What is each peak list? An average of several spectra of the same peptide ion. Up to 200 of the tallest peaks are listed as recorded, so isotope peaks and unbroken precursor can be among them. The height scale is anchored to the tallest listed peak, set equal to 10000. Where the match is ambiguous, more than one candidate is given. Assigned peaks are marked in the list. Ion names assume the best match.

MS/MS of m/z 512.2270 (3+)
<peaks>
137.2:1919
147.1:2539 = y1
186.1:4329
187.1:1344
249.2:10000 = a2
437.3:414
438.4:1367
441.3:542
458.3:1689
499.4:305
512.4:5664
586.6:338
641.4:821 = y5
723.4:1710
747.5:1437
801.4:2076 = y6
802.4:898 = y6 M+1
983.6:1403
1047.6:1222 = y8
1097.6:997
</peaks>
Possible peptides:
1. FEPNVM[Oxidation]C[Carbamidomethyl]EHIDK | 0.90
Formula: C65H99N17O22S2 | Calculated mass: 1533.6592 Da | Bonds covered: 4 of 11 | Order taken from the database: F1-N4, V5-M6, E8-D11

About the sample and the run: The sample material stems from Zea mays. Peptides were fragmented with HCD. Fragments were measured at unit resolution, so match them within 0.5 m/z.